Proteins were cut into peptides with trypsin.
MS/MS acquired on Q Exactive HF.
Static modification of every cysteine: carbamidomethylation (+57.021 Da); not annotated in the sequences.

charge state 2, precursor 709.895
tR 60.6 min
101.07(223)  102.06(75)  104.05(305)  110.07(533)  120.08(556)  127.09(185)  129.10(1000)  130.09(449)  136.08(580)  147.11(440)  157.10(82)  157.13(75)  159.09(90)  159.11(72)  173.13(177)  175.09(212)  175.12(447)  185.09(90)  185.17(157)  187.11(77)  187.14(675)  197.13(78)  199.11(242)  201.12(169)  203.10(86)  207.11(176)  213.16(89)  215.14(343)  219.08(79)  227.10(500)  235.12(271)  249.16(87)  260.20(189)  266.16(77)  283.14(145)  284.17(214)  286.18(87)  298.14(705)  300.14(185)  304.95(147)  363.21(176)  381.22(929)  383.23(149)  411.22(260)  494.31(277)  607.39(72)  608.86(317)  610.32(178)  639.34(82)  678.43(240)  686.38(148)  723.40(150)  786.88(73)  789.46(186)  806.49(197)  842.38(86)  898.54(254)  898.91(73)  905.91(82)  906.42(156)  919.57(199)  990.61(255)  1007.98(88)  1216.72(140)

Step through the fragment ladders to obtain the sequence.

The neutral mass calculated from the precursor m/z 709.895 and charge 2+ is 1417.775 Da.

The y series goes from the C-terminus, and its starting value is water plus a proton (19.018):
y1 147.11: +128.09 = K
y2 284.17: +137.06 = H
y3 381.22: +97.05 = P
y4 494.31: +113.09 = L/I
y5 607.39: +113.08 = L/I
y6 678.43: +71.04 = A
y7 806.49: +128.06 = Q
y8 919.57: +113.08 = L/I
y9 990.61: +71.04 = A
From the final y ion to the whole peptide (MH+): 428.17 = a gap that this step does not resolve

That gives (428.17 Da)ALQALLPHK; these steps do not settle the rest. Mass does not tell L from I, so L stands for either.

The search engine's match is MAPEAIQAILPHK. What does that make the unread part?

428.17: MAPE, 428.173 by calculation
Peptide mass: 1417.775 Da (calculated).

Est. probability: 99%
Peak assignments: 101.07 -> immonium Q, 102.06 -> immonium E, 104.05 -> immonium M, 110.07 -> immonium H, 129.10 -> y1-H2O+, 130.09 -> y1-NH3+, 147.11 -> y1+, 175.09 -> a2+, 266.16 -> y2-H2O+, 284.17 -> y2+, 298.14 -> int APE, 300.14 -> b3+, 363.21 -> y3-H2O+, 381.22 -> y3+, 411.22 -> int PEAI, 494.31 -> y4+, 607.39 -> y5+, 608.86 -> y11++, 610.32 -> int PEAIQA, 678.43 -> y6+, 789.46 -> y7-NH3+, 806.49 -> y7+, 919.57 -> y8+, 990.61 -> y9+